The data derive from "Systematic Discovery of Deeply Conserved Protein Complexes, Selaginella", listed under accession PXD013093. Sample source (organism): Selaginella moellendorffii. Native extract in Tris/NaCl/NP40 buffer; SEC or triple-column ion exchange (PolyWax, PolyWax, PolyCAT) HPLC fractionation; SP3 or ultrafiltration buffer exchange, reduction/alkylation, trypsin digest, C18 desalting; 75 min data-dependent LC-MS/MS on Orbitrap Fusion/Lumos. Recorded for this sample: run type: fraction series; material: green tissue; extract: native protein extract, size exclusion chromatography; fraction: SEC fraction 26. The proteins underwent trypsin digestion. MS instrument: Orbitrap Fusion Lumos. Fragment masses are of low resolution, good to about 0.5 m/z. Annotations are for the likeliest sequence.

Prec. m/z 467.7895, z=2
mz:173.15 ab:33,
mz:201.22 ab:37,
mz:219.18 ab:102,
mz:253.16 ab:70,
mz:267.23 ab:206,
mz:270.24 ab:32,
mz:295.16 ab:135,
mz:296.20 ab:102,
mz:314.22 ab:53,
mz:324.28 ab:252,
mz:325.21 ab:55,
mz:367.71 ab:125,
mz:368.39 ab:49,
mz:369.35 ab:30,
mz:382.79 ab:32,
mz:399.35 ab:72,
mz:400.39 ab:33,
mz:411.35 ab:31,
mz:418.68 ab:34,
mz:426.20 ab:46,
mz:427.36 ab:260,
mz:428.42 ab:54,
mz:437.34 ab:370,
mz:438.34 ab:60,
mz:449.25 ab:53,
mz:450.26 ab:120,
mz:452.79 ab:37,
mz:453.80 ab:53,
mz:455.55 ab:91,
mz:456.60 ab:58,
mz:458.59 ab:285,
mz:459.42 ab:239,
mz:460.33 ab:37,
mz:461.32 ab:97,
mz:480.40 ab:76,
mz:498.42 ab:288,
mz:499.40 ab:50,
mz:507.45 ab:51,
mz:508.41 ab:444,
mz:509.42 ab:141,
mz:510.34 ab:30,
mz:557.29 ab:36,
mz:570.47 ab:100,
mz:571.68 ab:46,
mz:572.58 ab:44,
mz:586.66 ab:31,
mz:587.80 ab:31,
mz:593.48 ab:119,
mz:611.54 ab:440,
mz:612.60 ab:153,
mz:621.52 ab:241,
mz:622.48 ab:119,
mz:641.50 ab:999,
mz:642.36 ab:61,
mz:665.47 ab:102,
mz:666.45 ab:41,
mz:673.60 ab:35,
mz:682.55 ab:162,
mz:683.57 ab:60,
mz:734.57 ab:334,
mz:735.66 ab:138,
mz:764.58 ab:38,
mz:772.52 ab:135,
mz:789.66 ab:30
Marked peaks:
| m/z | ion |
|---|---|
| 253.16 | y2 +PH |
| 324.28 | y3 +A |
| 437.34 | y4 +I |
| 219.18 | y4^2 |
| 508.41 | y5 +A |
| 621.52 | y6 +L |
| 734.57 | y7 +L |
| 201.22 | b2 +VT |
| 314.22 | b3 +L |
| 427.36 | b4 +L |
| 498.42 | b5 +A |
| 611.54 | b6 +I |
| 682.55 | b7 +A |
| 480.40 | b5-H2O |
| 593.48 | b6-H2O |
| 173.15 | a2 |
| 428.42 | b4 isotope |
| 438.34 | y4 isotope |
| 499.40 | b5 isotope |
| 509.42 | y5 isotope |
| 612.60 | b6 isotope |
| 622.48 | y6 isotope |
| 683.57 | b7 isotope |
| 735.66 | y7 isotope |
Assignment: VTLLAIAPH (99%)
PTMs: none; Chemical formula: C44H75N11O11; Monoisotopic mass: 933.5648 Da; Precursor error: -0.3 ppm; Bonds covered: 6 of 8; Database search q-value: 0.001; Protein match: protein-disulfide reductase (SELMODRAFT_440252, D8RAI0); Precursor neutral mass: 933.564 Da; Specificity: one end was not made by the enzyme